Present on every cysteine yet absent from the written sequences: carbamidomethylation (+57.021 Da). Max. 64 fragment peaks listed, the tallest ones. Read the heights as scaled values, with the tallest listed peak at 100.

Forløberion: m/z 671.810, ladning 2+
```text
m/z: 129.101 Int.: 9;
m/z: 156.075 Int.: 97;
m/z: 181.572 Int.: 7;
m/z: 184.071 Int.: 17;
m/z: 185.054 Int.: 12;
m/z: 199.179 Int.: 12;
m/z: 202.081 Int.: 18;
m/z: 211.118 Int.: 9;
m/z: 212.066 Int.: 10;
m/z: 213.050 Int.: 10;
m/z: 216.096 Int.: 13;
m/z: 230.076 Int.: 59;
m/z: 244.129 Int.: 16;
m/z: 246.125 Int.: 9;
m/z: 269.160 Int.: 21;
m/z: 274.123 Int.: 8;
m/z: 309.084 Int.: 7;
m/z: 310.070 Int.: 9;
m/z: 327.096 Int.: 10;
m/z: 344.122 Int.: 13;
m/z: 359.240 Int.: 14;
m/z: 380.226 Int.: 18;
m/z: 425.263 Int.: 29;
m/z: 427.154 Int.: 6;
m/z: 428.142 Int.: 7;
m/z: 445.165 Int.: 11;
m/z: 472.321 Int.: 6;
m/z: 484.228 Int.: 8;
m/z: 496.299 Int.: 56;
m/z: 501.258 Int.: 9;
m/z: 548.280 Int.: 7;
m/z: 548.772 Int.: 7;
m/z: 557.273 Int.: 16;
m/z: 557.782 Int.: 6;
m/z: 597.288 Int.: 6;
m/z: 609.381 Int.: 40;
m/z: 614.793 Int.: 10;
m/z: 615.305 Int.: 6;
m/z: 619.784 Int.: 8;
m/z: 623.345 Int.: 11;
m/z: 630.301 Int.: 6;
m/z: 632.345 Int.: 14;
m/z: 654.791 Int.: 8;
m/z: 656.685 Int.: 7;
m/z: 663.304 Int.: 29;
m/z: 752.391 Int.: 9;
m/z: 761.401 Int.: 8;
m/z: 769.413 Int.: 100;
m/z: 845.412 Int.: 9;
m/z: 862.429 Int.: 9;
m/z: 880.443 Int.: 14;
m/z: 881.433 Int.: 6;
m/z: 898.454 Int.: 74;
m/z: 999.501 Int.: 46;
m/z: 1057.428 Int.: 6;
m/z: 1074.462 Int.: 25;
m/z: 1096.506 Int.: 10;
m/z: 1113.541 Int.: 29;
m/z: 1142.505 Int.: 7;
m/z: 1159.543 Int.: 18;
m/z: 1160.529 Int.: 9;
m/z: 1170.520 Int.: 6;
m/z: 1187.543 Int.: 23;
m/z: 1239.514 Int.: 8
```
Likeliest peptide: NDNTECLARLH
Confidence in the match: 99%
Calculated mass: 1341.6095 Da
Matched intensity: 76%
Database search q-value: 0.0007
From protein: Lactotransferrin (LTF, P02788)
Location: 663-673
Taxon: Homo sapiens
Precursor neutral mass: 1341.605 Da
Residues the ladder does not order: none
Matched peaks:
```text
m/z: 129.101 Int.: 9 n/a;
m/z: 156.075 Int.: 97 y1;
m/z: 181.572 Int.: 7 n/a;
m/z: 184.071 Int.: 17 n/a;
m/z: 185.054 Int.: 12 n/a;
m/z: 199.179 Int.: 12 n/a;
m/z: 202.081 Int.: 18 a2;
m/z: 211.118 Int.: 9 n/a;
m/z: 212.066 Int.: 10 b2-H2O;
m/z: 213.050 Int.: 10 b2-NH3;
m/z: 216.096 Int.: 13 internal-NT;
m/z: 230.076 Int.: 59 b2;
m/z: 244.129 Int.: 16 n/a;
m/z: 246.125 Int.: 9 internal-CL-CO;
m/z: 269.160 Int.: 21 y2;
m/z: 274.123 Int.: 8 internal-CL;
m/z: 309.084 Int.: 7 n/a;
m/z: 310.070 Int.: 9 n/a;
m/z: 327.096 Int.: 10 b3-NH3;
m/z: 344.122 Int.: 13 b3;
m/z: 359.240 Int.: 14 n/a;
m/z: 380.226 Int.: 18 n/a;
m/z: 425.263 Int.: 29 y3;
m/z: 427.154 Int.: 6 b4-H2O;
m/z: 428.142 Int.: 7 b4-NH3;
m/z: 445.165 Int.: 11 b4;
m/z: 472.321 Int.: 6 n/a;
m/z: 484.228 Int.: 8 n/a;
m/z: 496.299 Int.: 56 y4;
m/z: 501.258 Int.: 9 internal-CLAR;
m/z: 548.280 Int.: 7 y9-H2O²⁺;
m/z: 548.772 Int.: 7 y9-NH3²⁺;
m/z: 557.273 Int.: 16 y9²⁺;
m/z: 557.782 Int.: 6 n/a;
m/z: 597.288 Int.: 6 n/a;
m/z: 609.381 Int.: 40 y5;
m/z: 614.793 Int.: 10 y10²⁺;
m/z: 615.305 Int.: 6 n/a;
m/z: 619.784 Int.: 8 n/a;
m/z: 623.345 Int.: 11 n/a;
m/z: 630.301 Int.: 6 n/a;
m/z: 632.345 Int.: 14 n/a;
m/z: 654.791 Int.: 8 n/a;
m/z: 656.685 Int.: 7 n/a;
m/z: 663.304 Int.: 29 p-NH3²⁺;
m/z: 752.391 Int.: 9 y6-NH3;
m/z: 761.401 Int.: 8 n/a;
m/z: 769.413 Int.: 100 y6;
m/z: 845.412 Int.: 9 n/a;
m/z: 862.429 Int.: 9 n/a;
m/z: 880.443 Int.: 14 y7-H2O;
m/z: 881.433 Int.: 6 y7-NH3;
m/z: 898.454 Int.: 74 y7;
m/z: 999.501 Int.: 46 y8;
m/z: 1057.428 Int.: 6 b9-NH3;
m/z: 1074.462 Int.: 25 b9;
m/z: 1096.506 Int.: 10 y9-NH3;
m/z: 1113.541 Int.: 29 y9;
m/z: 1142.505 Int.: 7 n/a;
m/z: 1159.543 Int.: 18 a10;
m/z: 1160.529 Int.: 9 n/a;
m/z: 1170.520 Int.: 6 b10-NH3;
m/z: 1187.543 Int.: 23 b10;
m/z: 1239.514 Int.: 8 n/a
```

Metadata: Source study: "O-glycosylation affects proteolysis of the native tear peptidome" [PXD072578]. The sample analysed here came from Homo sapiens. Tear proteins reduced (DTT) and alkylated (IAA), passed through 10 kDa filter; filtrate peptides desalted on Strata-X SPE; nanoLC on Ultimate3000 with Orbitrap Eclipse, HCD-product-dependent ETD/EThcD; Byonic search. Recorded for this sample: material: tear fluid; extract: endogenous peptides (10 kDa filtrate). Data were acquired on peptides that had not been treated with a protease. MS2 spectra: HCD, acquired on Orbitrap Eclipse.